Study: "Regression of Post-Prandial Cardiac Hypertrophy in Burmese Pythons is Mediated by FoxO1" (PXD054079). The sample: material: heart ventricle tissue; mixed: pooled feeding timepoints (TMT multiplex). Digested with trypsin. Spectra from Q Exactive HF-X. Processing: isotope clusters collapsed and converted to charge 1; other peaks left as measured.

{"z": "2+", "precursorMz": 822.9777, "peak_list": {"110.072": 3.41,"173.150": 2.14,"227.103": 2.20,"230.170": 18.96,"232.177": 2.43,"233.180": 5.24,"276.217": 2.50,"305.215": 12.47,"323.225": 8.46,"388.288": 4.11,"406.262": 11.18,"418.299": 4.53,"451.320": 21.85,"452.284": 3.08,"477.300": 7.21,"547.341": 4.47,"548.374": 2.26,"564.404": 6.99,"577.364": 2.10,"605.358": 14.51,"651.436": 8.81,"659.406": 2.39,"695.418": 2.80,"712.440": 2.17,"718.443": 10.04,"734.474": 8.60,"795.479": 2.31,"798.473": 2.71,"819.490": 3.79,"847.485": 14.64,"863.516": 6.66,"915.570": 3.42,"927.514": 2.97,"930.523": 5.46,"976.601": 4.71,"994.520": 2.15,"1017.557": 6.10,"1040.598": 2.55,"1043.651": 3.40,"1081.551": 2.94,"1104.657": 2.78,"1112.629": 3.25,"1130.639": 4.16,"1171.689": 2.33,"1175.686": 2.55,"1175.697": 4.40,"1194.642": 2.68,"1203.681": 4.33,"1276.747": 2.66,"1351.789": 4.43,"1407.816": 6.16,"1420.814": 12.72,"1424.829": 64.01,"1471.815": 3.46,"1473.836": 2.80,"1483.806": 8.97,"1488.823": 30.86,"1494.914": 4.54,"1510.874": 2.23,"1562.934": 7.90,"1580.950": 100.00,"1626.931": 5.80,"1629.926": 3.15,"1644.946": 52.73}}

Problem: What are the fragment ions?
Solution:
mz,ion
451.320,y1 +K[+304.2071]
564.404,y2 +L
651.436,y3 +S
798.473,y4 +M[+15.9949]
927.514,y5 +E
1040.598,y6 +L
406.262,b1 +[+304.2071]-T
477.300,b2 +A
605.358,b3 +Q
718.443,b4 +L
847.485,b5 +E
994.520,b6 +M[+15.9949]
1081.551,b7 +S
1194.642,b8 +L
734.474,y4-CH4SO
863.516,y5-CH4SO
976.601,y6-CH4SO
1104.657,y7-CH4SO
1175.697,y8-CH4SO
930.523,b6-CH4SO
1017.557,b7-CH4SO
1130.639,b8-CH4SO
577.364,a3
819.490,a5
1644.946,precursor
305.215,cleaved tag

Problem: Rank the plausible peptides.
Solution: [+304.2071]-TAQLEM[+15.9949]SLK[+304.2071] (confident, 99%)

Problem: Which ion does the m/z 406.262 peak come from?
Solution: m/z 406.262: b1, the first residue (T), charge 1+.

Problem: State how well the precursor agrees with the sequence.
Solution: The mass error is -0.3 ppm, as the calculated m/z is 822.9779.